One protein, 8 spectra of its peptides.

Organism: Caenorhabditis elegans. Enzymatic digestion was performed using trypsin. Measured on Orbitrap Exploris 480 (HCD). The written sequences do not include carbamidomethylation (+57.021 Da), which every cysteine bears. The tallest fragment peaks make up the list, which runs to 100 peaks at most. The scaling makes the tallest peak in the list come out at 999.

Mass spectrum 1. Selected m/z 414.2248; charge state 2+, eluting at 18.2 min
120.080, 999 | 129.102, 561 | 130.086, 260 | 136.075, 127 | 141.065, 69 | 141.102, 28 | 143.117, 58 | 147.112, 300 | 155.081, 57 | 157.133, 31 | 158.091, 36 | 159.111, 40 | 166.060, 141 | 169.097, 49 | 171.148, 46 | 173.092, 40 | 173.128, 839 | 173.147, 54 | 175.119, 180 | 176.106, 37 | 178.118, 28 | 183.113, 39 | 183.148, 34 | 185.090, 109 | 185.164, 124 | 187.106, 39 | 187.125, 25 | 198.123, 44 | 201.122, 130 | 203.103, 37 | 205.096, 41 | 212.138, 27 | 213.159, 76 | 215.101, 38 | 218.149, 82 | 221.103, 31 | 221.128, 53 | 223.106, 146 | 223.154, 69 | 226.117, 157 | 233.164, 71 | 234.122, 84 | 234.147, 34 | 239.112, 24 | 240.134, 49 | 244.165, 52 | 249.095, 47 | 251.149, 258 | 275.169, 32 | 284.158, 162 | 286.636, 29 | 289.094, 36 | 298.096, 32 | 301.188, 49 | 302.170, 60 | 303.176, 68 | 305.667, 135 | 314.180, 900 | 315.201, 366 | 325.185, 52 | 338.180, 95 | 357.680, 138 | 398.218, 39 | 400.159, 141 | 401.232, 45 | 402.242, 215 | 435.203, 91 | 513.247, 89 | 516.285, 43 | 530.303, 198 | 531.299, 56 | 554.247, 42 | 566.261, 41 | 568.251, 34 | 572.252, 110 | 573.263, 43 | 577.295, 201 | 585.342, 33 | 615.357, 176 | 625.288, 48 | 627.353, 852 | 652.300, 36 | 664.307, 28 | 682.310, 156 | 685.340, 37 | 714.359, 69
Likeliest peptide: LHFDPAK (high, 98%)
Annotated peaks: 120.080 is immonium F, 129.102 is y1-H2O, 130.086 is y1-NH3, 147.112 is y1, 201.122 is y2-NH3, 218.149 is y2, 223.154 is a2, 251.149 is b2, 315.201 is y3, 357.680 is y6(2+), 398.218 is b3, 400.159 is internal HFD, 513.247 is b4, 577.295 is y5, 714.359 is y6

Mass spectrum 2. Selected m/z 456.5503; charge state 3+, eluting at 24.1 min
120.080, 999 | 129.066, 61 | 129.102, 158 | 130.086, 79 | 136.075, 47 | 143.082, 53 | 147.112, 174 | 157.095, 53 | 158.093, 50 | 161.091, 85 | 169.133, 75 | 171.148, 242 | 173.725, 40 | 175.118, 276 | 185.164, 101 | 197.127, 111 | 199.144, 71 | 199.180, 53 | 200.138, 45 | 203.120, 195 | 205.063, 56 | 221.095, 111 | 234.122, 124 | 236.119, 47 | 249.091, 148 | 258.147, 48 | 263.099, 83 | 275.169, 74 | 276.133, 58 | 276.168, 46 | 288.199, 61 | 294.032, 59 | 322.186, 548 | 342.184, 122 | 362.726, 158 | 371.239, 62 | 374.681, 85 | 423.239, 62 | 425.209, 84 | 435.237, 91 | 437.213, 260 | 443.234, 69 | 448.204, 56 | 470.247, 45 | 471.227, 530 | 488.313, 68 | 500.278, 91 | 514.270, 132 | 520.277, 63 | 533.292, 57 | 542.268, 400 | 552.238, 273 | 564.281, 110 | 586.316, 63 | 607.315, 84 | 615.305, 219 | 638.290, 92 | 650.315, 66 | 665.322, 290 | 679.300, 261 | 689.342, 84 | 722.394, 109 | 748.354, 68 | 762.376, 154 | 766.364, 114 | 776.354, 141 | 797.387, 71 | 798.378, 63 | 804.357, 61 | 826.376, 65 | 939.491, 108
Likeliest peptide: RANEAFDELM(ox)R (high, 99%)
Annotated peaks: 120.080 is immonium F, 158.093 is y1-NH3, 175.118 is y1, 236.119 is b4(2+), 342.184 is b3, 371.239 is y3-CH4SO, 435.237 is y3, 443.234 is a4, 471.227 is b4, 500.278 is y4-CH4SO, 514.270 is a5, 542.268 is b5, 564.281 is y4, 615.305 is y5-CH4SO, 679.300 is y5, 689.342 is b6, 762.376 is y6-CH4SO, 804.357 is b7, 826.376 is y6

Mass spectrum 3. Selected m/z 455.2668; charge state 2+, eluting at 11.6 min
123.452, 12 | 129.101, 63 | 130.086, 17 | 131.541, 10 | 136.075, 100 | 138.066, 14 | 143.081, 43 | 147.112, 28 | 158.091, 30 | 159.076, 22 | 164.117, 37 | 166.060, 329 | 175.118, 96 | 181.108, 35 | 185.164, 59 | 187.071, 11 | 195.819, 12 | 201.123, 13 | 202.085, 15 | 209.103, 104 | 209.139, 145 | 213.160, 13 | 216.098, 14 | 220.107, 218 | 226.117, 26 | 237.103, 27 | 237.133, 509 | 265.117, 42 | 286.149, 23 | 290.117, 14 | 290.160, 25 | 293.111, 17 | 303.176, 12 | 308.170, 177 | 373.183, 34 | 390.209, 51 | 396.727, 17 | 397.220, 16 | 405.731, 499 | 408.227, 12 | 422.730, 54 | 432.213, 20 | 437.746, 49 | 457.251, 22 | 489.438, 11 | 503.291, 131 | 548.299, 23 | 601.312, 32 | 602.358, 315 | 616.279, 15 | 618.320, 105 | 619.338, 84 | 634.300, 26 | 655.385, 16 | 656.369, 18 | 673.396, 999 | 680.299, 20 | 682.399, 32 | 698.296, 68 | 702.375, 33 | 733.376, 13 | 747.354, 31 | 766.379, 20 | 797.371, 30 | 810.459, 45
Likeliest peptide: VHAVLSQR (high, 99%)
Annotated peaks: 158.091 is y1-NH3, 175.118 is y1, 181.108 is internal HA-CO, 185.164 is internal VL-CO, 201.123 is internal LS, 209.103 is internal HA, 209.139 is a2, 213.160 is internal VL, 216.098 is internal SQ, 237.133 is b2, 286.149 is y2-NH3, 290.160 is b3-H2O, 303.176 is y2, 308.170 is b3, 373.183 is y3-NH3, 390.209 is y3, 396.727 is y7-H2O(2+), 397.220 is y7-NH3(2+), 405.731 is y7(2+), 503.291 is y4, 602.358 is y5, 655.385 is y6-H2O, 656.369 is y6-NH3, 673.396 is y6, 810.459 is y7

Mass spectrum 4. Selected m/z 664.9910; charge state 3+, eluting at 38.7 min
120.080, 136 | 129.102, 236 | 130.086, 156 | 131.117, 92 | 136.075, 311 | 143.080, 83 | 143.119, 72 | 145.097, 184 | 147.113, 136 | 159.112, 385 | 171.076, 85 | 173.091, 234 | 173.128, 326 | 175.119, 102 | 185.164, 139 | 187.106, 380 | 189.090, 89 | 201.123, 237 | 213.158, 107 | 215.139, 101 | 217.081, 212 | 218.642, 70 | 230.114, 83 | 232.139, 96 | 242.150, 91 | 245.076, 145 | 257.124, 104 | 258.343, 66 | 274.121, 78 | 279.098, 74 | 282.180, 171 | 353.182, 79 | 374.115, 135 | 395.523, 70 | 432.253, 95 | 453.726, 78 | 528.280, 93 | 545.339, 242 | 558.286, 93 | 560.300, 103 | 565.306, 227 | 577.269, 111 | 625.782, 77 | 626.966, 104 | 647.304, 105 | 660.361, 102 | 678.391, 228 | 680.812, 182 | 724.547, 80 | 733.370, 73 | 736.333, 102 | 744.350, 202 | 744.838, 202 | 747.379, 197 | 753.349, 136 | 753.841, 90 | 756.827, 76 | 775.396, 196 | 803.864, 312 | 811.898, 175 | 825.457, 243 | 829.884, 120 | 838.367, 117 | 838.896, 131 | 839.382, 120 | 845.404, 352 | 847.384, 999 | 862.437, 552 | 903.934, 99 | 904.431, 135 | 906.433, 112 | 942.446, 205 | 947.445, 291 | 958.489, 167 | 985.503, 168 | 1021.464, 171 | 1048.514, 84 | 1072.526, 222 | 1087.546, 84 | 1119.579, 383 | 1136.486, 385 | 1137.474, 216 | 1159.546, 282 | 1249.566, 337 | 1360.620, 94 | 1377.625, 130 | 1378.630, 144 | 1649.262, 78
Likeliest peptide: VSISTQQLDDMDDLREK (high, 99%)
Annotated peaks: 129.102 is y1-H2O, 130.086 is y1-NH3, 147.113 is y1, 159.112 is a2, 187.106 is b2, 282.180 is b3-H2O, 432.253 is y3, 453.726 is y7(2+), 545.339 is y4, 660.361 is y5, 680.812 is y11-NH3(2+), 744.350 is y12-H2O(2+), 744.838 is y12-NH3(2+), 753.349 is y12(2+), 775.396 is y6, 803.864 is y13(2+), 838.367 is y14-H2O(2+), 847.384 is y14(2+), 903.934 is y15(2+), 904.431 is y15(2+) iso1, 906.433 is y7, 947.445 is y16(2+), 1021.464 is y8, 1087.546 is b10, 1136.486 is y9, 1249.566 is y10, 1360.620 is y11-NH3, 1377.625 is y11, 1378.630 is y11 iso1

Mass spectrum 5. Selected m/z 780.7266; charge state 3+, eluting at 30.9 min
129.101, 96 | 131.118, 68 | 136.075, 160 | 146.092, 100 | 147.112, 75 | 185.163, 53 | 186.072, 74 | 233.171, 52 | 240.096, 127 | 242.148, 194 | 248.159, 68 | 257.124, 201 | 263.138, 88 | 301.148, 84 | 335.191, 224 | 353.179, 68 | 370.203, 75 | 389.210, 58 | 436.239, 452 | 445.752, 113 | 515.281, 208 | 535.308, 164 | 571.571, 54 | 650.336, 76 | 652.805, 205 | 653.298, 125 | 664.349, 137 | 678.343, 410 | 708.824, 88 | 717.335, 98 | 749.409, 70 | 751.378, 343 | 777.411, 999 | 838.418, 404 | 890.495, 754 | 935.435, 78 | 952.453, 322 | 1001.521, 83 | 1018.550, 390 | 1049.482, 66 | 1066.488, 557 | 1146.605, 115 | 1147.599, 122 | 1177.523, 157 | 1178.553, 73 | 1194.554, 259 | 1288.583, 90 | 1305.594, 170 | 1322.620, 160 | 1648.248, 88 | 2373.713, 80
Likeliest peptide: KGDTLYVLQQQNNSSEVTSTK (high, 99%)
Annotated peaks: 129.101 is y1-H2O, 136.075 is immonium Y, 147.112 is y1, 242.148 is internal LQ, 248.159 is y2, 257.124 is internal QQ, 263.138 is internal YV, 301.148 is b3, 335.191 is y3, 389.210 is b7(2+), 436.239 is y4, 445.752 is b8(2+), 515.281 is b5, 535.308 is y5, 652.805 is y12-H2O(2+), 653.298 is y12-NH3(2+), 664.349 is y6, 678.343 is b6, 717.335 is y13-NH3(2+), 751.378 is y7, 777.411 is b7, 838.418 is y8, 890.495 is b8, 935.435 is y9-NH3, 952.453 is y9, 1001.521 is b9-NH3, 1018.550 is b9, 1049.482 is y10-NH3, 1066.488 is y10, 1146.605 is b10, 1147.599 is b10 iso1, 1177.523 is y11-NH3, 1194.554 is y11, 1305.594 is y12-NH3, 1322.620 is y12

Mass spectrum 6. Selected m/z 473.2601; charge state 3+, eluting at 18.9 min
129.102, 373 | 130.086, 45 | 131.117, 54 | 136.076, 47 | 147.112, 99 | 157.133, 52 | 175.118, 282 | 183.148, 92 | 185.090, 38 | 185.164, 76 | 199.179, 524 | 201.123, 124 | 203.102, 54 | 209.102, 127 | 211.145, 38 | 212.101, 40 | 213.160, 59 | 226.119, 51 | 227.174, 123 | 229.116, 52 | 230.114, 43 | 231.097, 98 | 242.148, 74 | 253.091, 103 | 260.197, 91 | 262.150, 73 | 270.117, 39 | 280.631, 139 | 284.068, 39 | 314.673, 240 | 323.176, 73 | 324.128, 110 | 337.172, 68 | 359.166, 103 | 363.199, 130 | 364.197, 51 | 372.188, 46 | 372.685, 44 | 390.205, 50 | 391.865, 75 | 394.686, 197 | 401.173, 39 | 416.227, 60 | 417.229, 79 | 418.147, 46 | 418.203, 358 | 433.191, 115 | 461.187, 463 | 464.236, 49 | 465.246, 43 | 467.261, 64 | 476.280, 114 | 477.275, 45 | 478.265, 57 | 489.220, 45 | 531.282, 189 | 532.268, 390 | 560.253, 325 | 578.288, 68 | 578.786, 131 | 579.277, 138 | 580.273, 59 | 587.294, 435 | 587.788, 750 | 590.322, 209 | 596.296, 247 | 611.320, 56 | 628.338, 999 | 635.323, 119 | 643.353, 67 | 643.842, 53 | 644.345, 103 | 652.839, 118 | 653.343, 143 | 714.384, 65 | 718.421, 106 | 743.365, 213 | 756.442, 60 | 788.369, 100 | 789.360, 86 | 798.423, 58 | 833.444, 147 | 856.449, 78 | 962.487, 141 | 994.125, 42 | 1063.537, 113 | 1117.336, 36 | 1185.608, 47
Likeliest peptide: LLQTEDKNLTSR (high, 99%)
Annotated peaks: 175.118 is y1, 199.179 is a2, 227.174 is b2, 262.150 is y2, 363.199 is y3, 417.229 is y7(2+), 467.261 is parent-H2O(3+), 476.280 is y4, 532.268 is y9(2+), 587.294 is y10-H2O(2+), 587.788 is y10-NH3(2+), 590.322 is y5, 596.296 is y10(2+), 643.842 is y11-H2O(2+), 652.839 is y11(2+), 653.343 is y11(2+) iso1, 718.421 is y6, 833.444 is y7, 962.487 is y8, 1063.537 is y9

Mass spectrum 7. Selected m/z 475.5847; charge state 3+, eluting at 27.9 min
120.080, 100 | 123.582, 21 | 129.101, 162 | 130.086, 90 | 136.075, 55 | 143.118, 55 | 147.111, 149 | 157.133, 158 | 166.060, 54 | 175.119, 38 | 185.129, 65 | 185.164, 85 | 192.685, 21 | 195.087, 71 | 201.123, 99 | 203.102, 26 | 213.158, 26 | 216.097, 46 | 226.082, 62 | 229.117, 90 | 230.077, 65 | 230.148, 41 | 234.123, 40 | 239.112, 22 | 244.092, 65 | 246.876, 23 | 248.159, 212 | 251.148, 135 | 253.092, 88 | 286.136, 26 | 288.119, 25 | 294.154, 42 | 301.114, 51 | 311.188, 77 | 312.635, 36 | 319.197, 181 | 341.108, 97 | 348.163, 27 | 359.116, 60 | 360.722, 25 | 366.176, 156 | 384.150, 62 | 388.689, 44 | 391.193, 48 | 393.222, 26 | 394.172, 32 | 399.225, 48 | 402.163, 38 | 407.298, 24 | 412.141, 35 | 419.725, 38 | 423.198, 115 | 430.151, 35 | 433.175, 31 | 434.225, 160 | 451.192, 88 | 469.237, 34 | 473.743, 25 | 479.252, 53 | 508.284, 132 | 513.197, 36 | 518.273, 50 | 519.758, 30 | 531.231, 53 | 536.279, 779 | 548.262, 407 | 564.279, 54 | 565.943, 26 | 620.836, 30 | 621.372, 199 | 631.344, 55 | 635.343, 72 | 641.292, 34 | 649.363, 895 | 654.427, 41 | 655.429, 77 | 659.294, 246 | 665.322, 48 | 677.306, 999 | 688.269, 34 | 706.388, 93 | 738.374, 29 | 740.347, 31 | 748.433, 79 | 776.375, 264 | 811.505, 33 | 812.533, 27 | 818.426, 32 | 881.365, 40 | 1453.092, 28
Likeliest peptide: IHDLGLVENDATK (high, 99%)
Annotated peaks: 129.101 is y1-H2O, 130.086 is y1-NH3, 147.111 is y1, 185.164 is internal LV-CO, 201.123 is internal DL-CO, 213.158 is internal LV, 216.097 is internal EN-CO, 226.082 is internal EN-H2O, 229.117 is internal DL, 230.077 is internal ND, 230.148 is y2-H2O, 244.092 is internal EN, 248.159 is y2, 251.148 is b2, 253.092 is internal HD, 286.136 is internal DLG, 288.119 is internal DAT, 301.114 is internal NDA, 319.197 is y3, 341.108 is internal END-H2O, 348.163 is b3-H2O, 359.116 is internal END, 366.176 is b3, 388.689 is y7(2+), 399.225 is internal DLGL, 423.198 is internal HDLG, 430.151 is internal ENDA, 434.225 is y4, 473.743 is y9(2+), 479.252 is b4, 508.284 is a5, 518.273 is b5-H2O, 531.231 is y5-NH3, 536.279 is b5, 548.262 is y5, 621.372 is a6, 631.344 is b6-H2O, 649.363 is b6, 659.294 is y6-H2O, 677.306 is y6, 748.433 is b7, 776.375 is y7

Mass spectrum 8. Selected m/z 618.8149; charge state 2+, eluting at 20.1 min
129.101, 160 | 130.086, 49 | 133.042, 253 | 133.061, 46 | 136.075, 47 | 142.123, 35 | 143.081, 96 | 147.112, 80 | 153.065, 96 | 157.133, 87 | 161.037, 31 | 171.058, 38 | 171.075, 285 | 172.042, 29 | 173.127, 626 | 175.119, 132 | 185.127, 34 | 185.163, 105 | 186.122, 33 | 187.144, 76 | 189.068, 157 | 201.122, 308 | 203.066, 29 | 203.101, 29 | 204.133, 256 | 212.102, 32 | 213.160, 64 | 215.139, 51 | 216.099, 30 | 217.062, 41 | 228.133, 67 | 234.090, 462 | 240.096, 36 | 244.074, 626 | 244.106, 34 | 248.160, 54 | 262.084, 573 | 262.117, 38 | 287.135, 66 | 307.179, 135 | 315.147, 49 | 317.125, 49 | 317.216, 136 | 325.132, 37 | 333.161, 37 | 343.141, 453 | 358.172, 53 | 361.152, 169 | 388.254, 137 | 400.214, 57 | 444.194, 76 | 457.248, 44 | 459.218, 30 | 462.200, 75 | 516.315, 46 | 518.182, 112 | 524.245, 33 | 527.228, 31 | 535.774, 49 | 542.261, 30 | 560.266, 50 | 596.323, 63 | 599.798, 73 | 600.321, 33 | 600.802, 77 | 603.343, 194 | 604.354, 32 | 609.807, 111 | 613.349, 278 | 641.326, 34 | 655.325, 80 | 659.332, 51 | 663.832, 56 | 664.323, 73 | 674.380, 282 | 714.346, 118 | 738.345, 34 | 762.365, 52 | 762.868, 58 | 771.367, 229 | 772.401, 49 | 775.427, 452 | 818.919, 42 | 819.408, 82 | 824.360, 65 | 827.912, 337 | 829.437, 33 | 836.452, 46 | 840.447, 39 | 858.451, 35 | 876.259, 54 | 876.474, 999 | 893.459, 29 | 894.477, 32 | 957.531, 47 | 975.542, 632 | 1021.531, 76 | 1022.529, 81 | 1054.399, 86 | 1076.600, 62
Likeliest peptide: CTVTTASQALGK (high, 99%)
Annotated peaks: 129.101 is y1-H2O, 130.086 is y1-NH3, 133.042 is a1, 147.112 is y1, 157.133 is internal AL-CO, 173.127 is internal TV-CO, 185.127 is internal AL, 186.122 is y2-H2O, 201.122 is internal TV, 203.101 is internal TT, 204.133 is y2, 216.099 is internal SQ, 234.090 is a2, 244.074 is b2-H2O, 262.084 is b2, 287.135 is internal ASQ, 317.216 is y3, 333.161 is a3, 343.141 is b3-H2O, 358.172 is internal ASQA, 361.152 is b3, 388.254 is y4, 444.194 is b4-H2O, 462.200 is b4, 516.315 is y5, 603.343 is y6, 609.807 is parent-H2O(2+), 674.380 is y7, 775.427 is y8, 876.474 is y9, 957.531 is y10-H2O, 975.542 is y10

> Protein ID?
Elongation factor-like 1 (CELE_K10C3.5, O17944).

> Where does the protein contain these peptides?
LHFDPAK (198-204), IHDLGLVENDATK (278-290), RANEAFDELMR (306-316), LLQTEDKNLTSR (377-388), KGDTLYVLQQQNNSSEVTSTK (401-421), VSISTQQLDDMDDLREK (480-496), CTVTTASQALGK (761-772), VHAVLSQR (773-780).

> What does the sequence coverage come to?
101/894 residues (11%).